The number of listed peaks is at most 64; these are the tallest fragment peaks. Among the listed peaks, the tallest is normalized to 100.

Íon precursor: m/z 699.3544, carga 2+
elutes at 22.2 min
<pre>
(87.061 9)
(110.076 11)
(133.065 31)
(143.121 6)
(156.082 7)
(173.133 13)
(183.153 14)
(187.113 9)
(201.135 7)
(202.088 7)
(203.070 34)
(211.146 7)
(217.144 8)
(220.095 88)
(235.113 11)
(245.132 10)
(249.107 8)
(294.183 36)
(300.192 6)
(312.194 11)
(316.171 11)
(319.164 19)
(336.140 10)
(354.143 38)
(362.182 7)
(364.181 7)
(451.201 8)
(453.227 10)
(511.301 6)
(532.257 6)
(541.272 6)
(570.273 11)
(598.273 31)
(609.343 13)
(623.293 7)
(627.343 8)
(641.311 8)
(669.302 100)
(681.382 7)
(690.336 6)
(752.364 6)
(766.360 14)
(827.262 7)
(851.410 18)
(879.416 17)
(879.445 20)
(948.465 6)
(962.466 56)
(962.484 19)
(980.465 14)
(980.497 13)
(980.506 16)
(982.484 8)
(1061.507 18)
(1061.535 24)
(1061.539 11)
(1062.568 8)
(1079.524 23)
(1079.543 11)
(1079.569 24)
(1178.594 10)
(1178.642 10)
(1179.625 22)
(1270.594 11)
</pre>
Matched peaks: y2 220.095 | y3 319.164 | b3 354.143 | b4 451.201 | b5 598.273 | b6 669.302 | b7 766.360 | b8 879.445 | b9 980.497 | b10 1079.543 | b11 1178.642 | y2-H2O 202.088 | y2-NH3 203.070 | b3-H2O 336.140 | b9-H2O 962.466 | b10-H2O 1061.539 | a5 570.273 | a6 641.311 | int. PI-CO 183.153 | int. PI 211.146 | int. PF 245.132 | int. PIT-H2O 294.183 | int. PIT 312.194 | int. PFA 316.171 | int. HPFA 453.227
First choice: TDHPFAPITVVSN, probability 0.99
Chemical formula: C63H96N16O20
Monoisotopic mass: 1396.6987 Da
Precursor error: -3.2 ppm
Intensity explained: 57%
Backbone bonds with an ion: 9 of 12
Organism: Schistosoma haematobium
Measured neutral mass: 1396.694 Da
Termini: one end was not made by the enzyme
Residues whose order the peaks leave open: T1-H3, S12-N13

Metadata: Sample species: Schistosoma haematobium. First in-depth proteomic characterisation of Schistosoma haematobium extracts that interact with the host: adult excretory/secretory products, adult tegument, egg excretory/secretory products and soluble egg antigens. Adult ES, tegument and egg ES were fractionated by OFFGEL electrophoresis into 24 fractions per replicate, while soluble egg antigen samples were digested in solution; numbers of replicates differ between extracts. The sample: run type: fraction series; strain: Egyptian strain; extract: OFFGEL fraction, trypsin digest; fraction: 7. The digesting enzyme was trypsin. MS instrument: TripleTOF 5600.